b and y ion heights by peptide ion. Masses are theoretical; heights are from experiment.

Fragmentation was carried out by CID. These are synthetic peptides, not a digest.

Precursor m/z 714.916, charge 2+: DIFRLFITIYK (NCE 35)
(229.118 1) <b2+>
(310.176 50) <y2+>
(319.200 1) <y5++>
(323.190 1) <b5++>
(376.187 4) <b3+>
(423.260 13) <y3+>
(449.276 1) <y7++>
(453.266 3) <b7++>
(503.790 8) <b8++>
(524.308 32) <y4+>
(527.326 3) <y8++>
(532.288 11) <b4+>
(560.332 5) <b9++>
(637.392 21) <y5+>
(641.863 14) <b10++>
(645.372 10) <b5+>
(657.403 80) <y10++>
(784.460 8) <y6+>
(792.440 20) <b6+>
(897.544 7) <y7+>
(905.524 38) <b7+>
(1006.572 34) <b8+>
(1053.646 1) <y8+>
(1119.656 100) <b9+>
(1200.714 2) <y9+>
(1282.719 40) <b10+>

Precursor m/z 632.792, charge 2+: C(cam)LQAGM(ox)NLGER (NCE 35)
(274.122 26) <b2+>
(304.162 7) <y2+>
(361.183 36) <y3+>
(368.176 1) <y6++>
(396.687 2) <y7++>
(402.181 46) <b3+>
(432.206 2) <y8++>
(473.218 32) <b4+>
(474.267 13) <y4+>
(496.235 23) <y9++>
(530.239 6) <b5+>
(552.777 5) <y10++>
(588.310 34) <y5+>
(677.275 7) <b6+>
(735.345 12) <y6+>
(791.317 4) <b7+>
(792.367 96) <y7+>
(863.404 100) <y8+>
(904.402 22) <b8+>
(961.423 4) <b9+>
(991.463 74) <y9+>
(1090.466 11) <b10+>
(1104.547 1) <y10+>

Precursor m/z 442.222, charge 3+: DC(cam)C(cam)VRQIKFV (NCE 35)
(197.128 1) <y3++>
(265.155 10) <y2+>
(276.065 18) <b2+>
(346.136 10) <b5++>
(393.250 11) <y3+>
(395.750 45) <y6++>
(410.165 6) <b6++>
(436.096 3) <b3+>
(445.285 2) <y7++>
(466.707 6) <b7++>
(506.334 4) <y4+>
(525.300 100) <y8++>
(530.755 2) <b8++>
(535.164 2) <b4+>
(604.289 15) <b9++>
(605.315 11) <y9++>
(634.392 6) <y5+>
(691.265 1) <b5+>
(790.493 1) <y6+>
(819.324 1) <b6+>
(889.562 1) <y7+>
(932.408 2) <b7+>

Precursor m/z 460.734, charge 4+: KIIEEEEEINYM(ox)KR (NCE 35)
(150.755 1) <y3+++>
(152.111 1) <y2++>
(175.119 3) <y1+>
(178.139 1) <b3++>
(205.109 1) <y4+++>
(225.628 1) <y3++>
(242.186 8) <b2+>
(242.660 8) <b4++>
(243.123 3) <y5+++>
(280.818 1) <y6+++>
(303.214 1) <y2+>
(307.160 8) <y4++>
(307.181 8) <b5++>
(355.270 25) <b3+>
(364.181 9) <y5++>
(366.846 16) <y8+++>
(371.703 25) <b6++>
(409.861 6) <y9+++>
(420.723 21) <y6++>
(436.224 23) <b7++>
(450.249 1) <y3+>
(452.875 8) <y10+++>
(484.313 25) <b4+>
(485.245 73) <y7++>
(495.889 9) <y11+++>
(500.745 5) <b8++>
(533.584 6) <y12+++>
(549.766 100) <y8++>
(555.940 1) <b13+++>
(557.287 2) <b9++>
(571.278 3) <y13+++>
(613.313 17) <y4+>
(613.356 17) <b5+>
(614.287 35) <y9++>
(614.309 35) <b10++>
(678.809 5) <y10++>
(727.356 1) <y5+>
(742.398 12) <b6+>
(743.330 4) <y11++>
(769.358 1) <b12++>
(833.406 1) <b13++>
(840.440 1) <y6+>
(856.414 1) <y13++>
(871.441 1) <b7+>
(1000.483 1) <b8+>
(1098.525 1) <y8+>
(1113.567 1) <b9+>

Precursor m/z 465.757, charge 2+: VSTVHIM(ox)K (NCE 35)
(147.113 9) <y1+>
(187.108 18) <b2+>
(272.649 5) <y4++>
(288.155 8) <b3+>
(294.148 62) <y2+>
(322.183 3) <y5++>
(372.707 100) <y6++>
(387.224 8) <b4+>
(392.705 3) <b7++>
(407.232 55) <y3+>
(416.223 96) <y7++>
(524.283 33) <b5+>
(544.291 100) <y4+>
(637.367 73) <b6+>
(643.360 30) <y5+>
(744.407 80) <y6+>
(784.402 32) <b7+>
(831.439 33) <y7+>

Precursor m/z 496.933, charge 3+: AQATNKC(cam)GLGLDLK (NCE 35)
(147.113 1) <y1+>
(200.103 17) <b2+>
(260.197 19) <y2+>
(271.140 6) <b3+>
(273.168 1) <y5++>
(307.666 1) <b6++>
(329.710 2) <y6++>
(358.221 1) <y7++>
(372.188 1) <b4+>
(375.224 1) <y3+>
(387.682 4) <b7++>
(416.193 2) <b8++>
(438.236 7) <y8++>
(472.735 10) <b9++>
(486.231 4) <b5+>
(488.308 16) <y4+>
(501.245 1) <b10++>
(502.284 1) <y9++>
(545.329 17) <y5+>
(557.787 2) <b11++>
(559.305 6) <y10++>
(609.829 31) <y11++>
(614.326 2) <b6+>
(615.301 34) <b12++>
(645.348 100) <y12++>
(658.413 3) <y6+>
(671.843 1) <b13++>
(709.377 1) <y13++>
(715.435 5) <y7+>
(774.356 1) <b7+>
(831.378 1) <b8+>
(875.466 1) <y8+>
(944.462 1) <b9+>

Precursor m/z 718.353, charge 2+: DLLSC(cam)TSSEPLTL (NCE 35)
(229.118 12) <b2+>
(233.150 28) <y2+>
(342.202 17) <b3+>
(346.234 4) <y3+>
(429.234 10) <b4+>
(443.286 80) <y4+>
(572.329 11) <y5+>
(589.265 23) <b5+>
(659.361 20) <y6+>
(690.313 49) <b6+>
(746.393 15) <y7+>
(777.345 7) <b7+>
(847.441 20) <y8+>
(864.377 9) <b8+>
(993.419 98) <b9+>
(1007.471 15) <y9+>
(1090.472 3) <b10+>
(1094.503 36) <y10+>
(1203.556 100) <b11+>
(1207.588 14) <y11+>
(1304.604 10) <b12+>
(1320.672 1) <y12+>

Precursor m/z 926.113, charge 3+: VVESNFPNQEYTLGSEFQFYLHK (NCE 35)
(284.172 2) <y2+>
(328.187 13) <b3+>
(354.197 1) <y5++>
(397.256 10) <y3+>
(415.219 15) <b4+>
(491.761 3) <y7++>
(529.262 29) <b5+>
(556.282 3) <y8++>
(560.319 27) <y4+>
(599.798 5) <y9++>
(628.309 18) <y10++>
(676.330 100) <b6+>
(684.851 10) <y11++>
(707.388 14) <y5+>
(735.375 9) <y12++>
(773.383 3) <b7+>
(816.906 17) <y13++>
(835.446 9) <y6+>
(881.428 22) <y14++>
(945.457 16) <y15++>
(982.515 15) <y7+>
(1002.479 56) <y16++>
(1015.484 4) <b9+>
(1111.557 9) <y8+>
(1144.527 5) <b10+>
(1198.589 7) <y9+>
(1255.611 27) <y10+>
(1307.590 7) <b11+>
(1315.614 9) <b22++>
(1368.695 3) <y11+>
(1408.638 1) <b12+>
(1469.742 5) <y12+>
(1521.722 2) <b13+>
(1578.743 1) <b14+>
(1632.806 3) <y13+>
(1665.776 1) <b15+>
(1794.818 1) <b16+>
(1889.907 1) <y15+>

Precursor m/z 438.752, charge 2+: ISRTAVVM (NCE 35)
(150.058 31) <y1+>
(201.123 1) <b2+>
(249.127 32) <y2+>
(265.158 1) <b5++>
(314.692 2) <b6++>
(348.195 2) <y3+>
(357.224 8) <b3+>
(364.227 28) <b7++>
(419.232 1) <y4+>
(458.272 1) <b4+>
(520.280 1) <y5+>
(529.309 5) <b5+>
(628.378 56) <b6+>
(676.381 2) <y6+>
(727.446 100) <b7+>
(763.413 2) <y7+>

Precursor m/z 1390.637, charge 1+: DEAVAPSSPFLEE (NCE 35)
(390.187 1) <y3+>
(415.182 1) <b4+>
(486.219 1) <b5+>
(537.255 1) <y4+>
(583.272 1) <b6+>
(634.308 28) <y5+>
(670.304 1) <b7+>
(721.340 9) <y6+>
(757.336 4) <b8+>
(808.372 1) <y7+>
(854.389 1) <b9+>
(905.425 100) <y8+>
(976.462 59) <y9+>
(1001.457 4) <b10+>
(1075.531 6) <y10+>
(1114.542 13) <b11+>
(1146.568 6) <y11+>
(1243.584 25) <b12+>
(1275.610 1) <y12+>

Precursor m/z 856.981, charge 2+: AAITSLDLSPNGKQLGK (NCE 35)
(256.166 1) <b3+>
(317.218 7) <y3+>
(357.213 4) <b4+>
(421.248 1) <y8++>
(444.245 4) <b5+>
(445.277 10) <y4+>
(521.306 7) <y10++>
(557.329 5) <b6+>
(573.372 4) <y5+>
(578.820 2) <y11++>
(630.393 15) <y6+>
(635.362 7) <y12++>
(672.356 25) <b7+>
(678.878 16) <y13++>
(698.875 9) <b14++>
(729.402 42) <y14++>
(744.436 13) <y7+>
(755.417 9) <b15++>
(783.928 13) <b16++>
(785.440 43) <b8+>
(785.944 43) <y15++>
(821.462 26) <y16++>
(841.489 100) <y8+>
(872.472 8) <b9+>
(928.521 80) <y9+>
(969.525 3) <b10+>
(1041.605 60) <y10+>
(1083.568 4) <b11+>
(1140.589 5) <b12+>
(1156.632 48) <y11+>
(1268.684 5) <b13+>
(1269.716 16) <y12+>
(1356.748 13) <y13+>
(1396.743 11) <b14+>
(1457.796 6) <y14+>
(1509.827 14) <b15+>
(1566.849 6) <b16+>
(1570.880 1) <y15+>